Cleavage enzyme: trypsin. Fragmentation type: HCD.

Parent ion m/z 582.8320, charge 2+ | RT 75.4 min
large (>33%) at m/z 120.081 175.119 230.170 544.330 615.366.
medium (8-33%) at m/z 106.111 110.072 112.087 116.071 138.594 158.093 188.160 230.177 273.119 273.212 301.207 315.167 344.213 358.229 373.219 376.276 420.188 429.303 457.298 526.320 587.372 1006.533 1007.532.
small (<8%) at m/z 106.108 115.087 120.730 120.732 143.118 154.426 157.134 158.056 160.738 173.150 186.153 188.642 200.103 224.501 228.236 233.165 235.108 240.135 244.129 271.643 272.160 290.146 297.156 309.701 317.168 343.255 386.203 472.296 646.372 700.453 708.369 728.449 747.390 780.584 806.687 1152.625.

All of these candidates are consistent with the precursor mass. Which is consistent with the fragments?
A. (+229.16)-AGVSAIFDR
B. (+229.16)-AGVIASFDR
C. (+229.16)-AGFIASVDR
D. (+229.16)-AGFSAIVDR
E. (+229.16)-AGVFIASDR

A

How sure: firm, 99%
Peak identities:
  112.087 Imm-R-17
  120.081 Imm-F
  158.093 y(1)-17
  175.119 y(1)
  230.170 intact tag
  244.129 internal GVS
  272.160 internal SAI
  273.119 y(2)-17
  273.212 a(1)
  290.146 y(2)
  301.207 b(1)
  315.167 internal GVSA
  358.229 b(2)
  420.188 y(3)-17
  429.303 a(3)
  457.298 b(3)
  526.320 b(4)-18
  544.330 b(4)
  587.372 a(5)
  615.366 b(5)
  700.453 a(6)
  708.369 y(6)
  728.449 b(6)